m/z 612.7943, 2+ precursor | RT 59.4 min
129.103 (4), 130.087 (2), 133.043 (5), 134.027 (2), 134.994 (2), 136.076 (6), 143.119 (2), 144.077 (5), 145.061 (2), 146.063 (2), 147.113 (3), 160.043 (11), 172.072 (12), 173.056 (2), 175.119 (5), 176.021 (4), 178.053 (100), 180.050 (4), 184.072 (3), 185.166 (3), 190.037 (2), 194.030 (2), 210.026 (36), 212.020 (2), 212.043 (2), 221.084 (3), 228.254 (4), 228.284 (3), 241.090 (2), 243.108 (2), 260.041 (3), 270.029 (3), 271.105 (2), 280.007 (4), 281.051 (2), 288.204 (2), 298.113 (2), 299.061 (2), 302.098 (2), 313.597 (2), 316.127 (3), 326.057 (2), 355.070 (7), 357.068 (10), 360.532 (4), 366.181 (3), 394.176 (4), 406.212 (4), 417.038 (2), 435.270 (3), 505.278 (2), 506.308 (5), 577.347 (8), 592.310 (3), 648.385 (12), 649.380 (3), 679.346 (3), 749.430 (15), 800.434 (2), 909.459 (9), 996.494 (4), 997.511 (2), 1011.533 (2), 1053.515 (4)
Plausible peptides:
* (cam)-GGGSC(cam)TAAAFLR (0.70)
* other (0.30)
Peak identities: 133.043 imm C(cam), 144.077 a2, 172.072 b2, 175.119 y1, 288.204 y2, 298.113 b4-H2O, 316.127 b4, 435.270 y3, 506.308 y4, 577.347 y5, 648.385 y6, 749.430 y7, 909.459 y8, 996.494 y9, 1053.515 y10

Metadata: This sample is of Temnothorax nylanderi origin. Haemolymph in ammonium bicarbonate, reduced (DTT), alkylated (iodoacetamide), LysC/trypsin digested, C18 StageTip; nanoLC 50 cm C18, 90 min gradient, Orbitrap Exploris 480 Top20 DDA with HCD. The proteins had been digested by trypsin. Note that fragmentation was by HCD.